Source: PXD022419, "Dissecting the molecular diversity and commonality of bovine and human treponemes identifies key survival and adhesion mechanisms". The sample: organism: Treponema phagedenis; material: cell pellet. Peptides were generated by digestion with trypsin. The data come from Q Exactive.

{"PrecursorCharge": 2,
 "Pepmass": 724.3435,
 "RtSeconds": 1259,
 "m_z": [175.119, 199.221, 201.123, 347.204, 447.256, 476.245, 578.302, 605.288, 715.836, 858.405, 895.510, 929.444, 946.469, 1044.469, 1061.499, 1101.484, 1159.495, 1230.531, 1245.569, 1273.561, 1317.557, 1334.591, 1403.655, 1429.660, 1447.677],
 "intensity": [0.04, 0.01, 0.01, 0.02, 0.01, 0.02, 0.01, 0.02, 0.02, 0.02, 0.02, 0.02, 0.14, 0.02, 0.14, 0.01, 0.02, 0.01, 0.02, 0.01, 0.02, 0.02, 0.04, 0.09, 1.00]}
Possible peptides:
1. LSADDANREETAR | 99%
Chemical formula: C56H94N20O25
Monoisotopic mass: 1446.6699 Da
Intensity explained: 89%
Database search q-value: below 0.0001
Source protein: Glutamyl-tRNA(Gln) amidotransferase subunit C (gatC, A0A0B7GSW9)
Position in protein: 20-32
Residues whose order the peaks leave open: A3-D4, A6-R8, T11-A12
Fragment annotation:
m/z 175.119: y(1)
m/z 347.204: y(3)
m/z 476.245: y(4)
m/z 605.288: y(5)
m/z 946.469: y(8)
m/z 1061.499: y(9)
m/z 1334.591: y(12)
m/z 201.123: b(2)
m/z 1101.484: b(10)
m/z 1273.561: b(12)
m/z 858.405: y(7)-NH3
m/z 929.444: y(8)-NH3
m/z 1044.469: y(9)-NH3
m/z 1159.495: y(10)-NH3
m/z 1230.531: y(11)-NH3
m/z 1317.557: y(12)-NH3
m/z 1245.569: a(12)
m/z 715.836: parent-NH3++
m/z 1447.677: parent